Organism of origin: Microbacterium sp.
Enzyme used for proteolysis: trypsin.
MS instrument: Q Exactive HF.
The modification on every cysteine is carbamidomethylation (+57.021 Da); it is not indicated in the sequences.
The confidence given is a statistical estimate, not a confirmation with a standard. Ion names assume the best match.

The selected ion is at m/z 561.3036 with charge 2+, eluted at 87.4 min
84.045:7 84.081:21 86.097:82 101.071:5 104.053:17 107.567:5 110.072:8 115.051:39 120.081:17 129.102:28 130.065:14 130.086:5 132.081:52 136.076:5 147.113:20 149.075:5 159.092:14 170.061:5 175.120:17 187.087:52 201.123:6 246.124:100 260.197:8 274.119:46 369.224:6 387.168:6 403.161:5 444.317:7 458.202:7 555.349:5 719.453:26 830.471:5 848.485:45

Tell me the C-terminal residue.
Lysine, K.

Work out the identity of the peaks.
{"147.113": "y1", "260.197": "y2", "444.317": "y4", "848.485": "y7", "274.119": "b2", "403.161": "b3", "129.102": "y1-H2O", "130.086": "y1-NH3", "555.349": "y5-NH3", "830.471": "y7-H2O", "246.124": "a2", "84.045": "Imm-E-H2O", "84.081": "Imm-K-NH3", "86.097": "Imm-L/I", "101.071": "Imm-Q", "120.081": "Imm-F", "159.092": "Imm-W"}

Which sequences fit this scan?
SWEFQALLK
Estimated confidence: high

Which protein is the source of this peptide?
Glutamine-synthetase (NS220_09350, A0A147EWV9, Microbacterium testaceum), residues 310 to 318 (not unique: other genes encoding it, 7).

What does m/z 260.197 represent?
At m/z 260.197 the ion is y2, which denotes the last 2 residues (LK), charge 1+.